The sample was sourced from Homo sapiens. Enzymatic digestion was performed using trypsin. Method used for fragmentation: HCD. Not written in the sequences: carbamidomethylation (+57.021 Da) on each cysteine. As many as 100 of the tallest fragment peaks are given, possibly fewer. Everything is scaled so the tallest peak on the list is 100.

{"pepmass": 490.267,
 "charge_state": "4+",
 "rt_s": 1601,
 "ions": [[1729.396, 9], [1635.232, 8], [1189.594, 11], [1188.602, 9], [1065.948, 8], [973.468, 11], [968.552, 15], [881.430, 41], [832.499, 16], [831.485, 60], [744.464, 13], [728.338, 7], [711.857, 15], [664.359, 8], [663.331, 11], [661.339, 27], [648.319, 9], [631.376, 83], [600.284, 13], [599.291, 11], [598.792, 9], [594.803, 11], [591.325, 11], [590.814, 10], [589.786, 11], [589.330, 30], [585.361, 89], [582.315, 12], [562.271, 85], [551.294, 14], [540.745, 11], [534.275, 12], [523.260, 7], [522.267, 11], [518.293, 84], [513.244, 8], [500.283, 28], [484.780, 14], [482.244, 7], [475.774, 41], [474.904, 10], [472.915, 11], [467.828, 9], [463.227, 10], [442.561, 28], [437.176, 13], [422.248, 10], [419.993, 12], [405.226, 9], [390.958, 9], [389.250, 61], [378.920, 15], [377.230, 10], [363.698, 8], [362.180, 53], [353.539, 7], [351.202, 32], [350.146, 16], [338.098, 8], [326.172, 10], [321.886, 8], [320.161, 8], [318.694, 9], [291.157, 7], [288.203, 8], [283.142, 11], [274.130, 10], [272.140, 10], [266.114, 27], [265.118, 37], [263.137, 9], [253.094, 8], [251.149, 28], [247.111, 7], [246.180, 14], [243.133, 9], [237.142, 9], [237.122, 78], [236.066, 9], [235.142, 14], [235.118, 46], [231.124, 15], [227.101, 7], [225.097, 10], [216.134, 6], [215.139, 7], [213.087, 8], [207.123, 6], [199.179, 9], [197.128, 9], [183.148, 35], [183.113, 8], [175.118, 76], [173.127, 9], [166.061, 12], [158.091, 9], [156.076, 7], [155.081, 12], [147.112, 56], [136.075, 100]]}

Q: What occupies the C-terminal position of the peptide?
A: That is arginine (R).

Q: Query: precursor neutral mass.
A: (m/z − 1.00728) × 4 = 1957.039 Da.

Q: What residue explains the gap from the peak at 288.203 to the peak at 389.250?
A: gap=101.047; residue=threonine (T); residue mass=101.048

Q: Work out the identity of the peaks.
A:
  158.091 y1-NH3
  175.118 y1
  288.203 y2
  291.157 b2-H2O
  350.146 PDH internal
  389.250 y3
  405.226 b3-NH3
  422.248 b3
  437.176 PDHS internal
  475.774 y8-H2O^2
  484.780 y8^2
  500.283 y4-H2O
  518.293 y4
  551.294 b4
  590.814 y10^2
  598.792 b10-H2O^2
  599.291 b10-NH3^2
  631.376 y5
  744.464 y6
  831.485 y7
  968.552 y8
  973.468 b8-NH3

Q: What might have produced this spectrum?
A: [Carbamyl]-KHLEINPDHSIIETLR, confident, 99%

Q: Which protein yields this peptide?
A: Heat shock protein HSP 90-alpha (HSP90AA1, P07900), residues 632 to 647.